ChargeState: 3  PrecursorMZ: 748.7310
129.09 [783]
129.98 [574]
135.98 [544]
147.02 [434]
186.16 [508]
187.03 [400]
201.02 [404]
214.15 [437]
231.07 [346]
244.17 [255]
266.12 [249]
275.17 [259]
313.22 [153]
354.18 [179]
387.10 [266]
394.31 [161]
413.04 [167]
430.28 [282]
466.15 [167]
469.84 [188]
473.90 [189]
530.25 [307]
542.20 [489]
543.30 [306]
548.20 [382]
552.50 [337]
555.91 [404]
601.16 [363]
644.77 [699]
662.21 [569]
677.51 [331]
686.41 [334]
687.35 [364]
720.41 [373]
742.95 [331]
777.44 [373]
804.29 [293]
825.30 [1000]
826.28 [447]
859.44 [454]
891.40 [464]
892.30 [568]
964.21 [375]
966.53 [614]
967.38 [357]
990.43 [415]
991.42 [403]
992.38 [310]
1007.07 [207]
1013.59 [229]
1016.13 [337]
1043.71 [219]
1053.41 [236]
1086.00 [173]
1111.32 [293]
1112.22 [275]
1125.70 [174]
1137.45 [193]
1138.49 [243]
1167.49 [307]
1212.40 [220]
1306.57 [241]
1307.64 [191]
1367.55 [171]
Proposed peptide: NVVHQLSVSLNDLYNGTSRK [0.99]
Mods: none | Elemental formula: C96H158N30O32 | Intensity explained: 41% | Backbone bonds with an ion: 11 of 19 | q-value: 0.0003 | Observed mass: 2243.171 Da
Peaks accounted for:
y1: 147.02
y5: 548.20
y6: 662.21
y7: 825.30
y7^2+: 413.04
y8^2+: 469.84
y9: 1053.41
y10: 1167.49
y12: 1367.55
y14^2+: 777.44
y17^2+: 966.53
y18^2+: 1016.13
b2: 214.15
b3: 313.22
b12: 1306.57
y1-H2O: 129.09
y18-H2O^2+: 1007.07
b10-H2O^2+ or y5-H2O: 530.25
y17^3+ or b12-H2O^2+: 644.77
p-H2O^3+: 742.95
imm(Y): 135.98
y7 iso1: 826.28
b12 iso1: 1307.64

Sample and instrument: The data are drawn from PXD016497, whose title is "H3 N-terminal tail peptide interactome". This one is from Xenopus laevis. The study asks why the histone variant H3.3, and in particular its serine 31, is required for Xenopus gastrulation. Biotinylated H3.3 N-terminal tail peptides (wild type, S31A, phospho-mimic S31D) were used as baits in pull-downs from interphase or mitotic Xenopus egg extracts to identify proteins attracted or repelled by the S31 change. Recorded for this sample: material: egg extract; extract: biotinylated H3.3 N-terminal tail peptide pull-down, streptavidin beads. For digestion, trypsin was used. Fragment spectra were generated by HCD and measured on Orbitrap Fusion. Fragment m/z values are accurate only to about 0.5.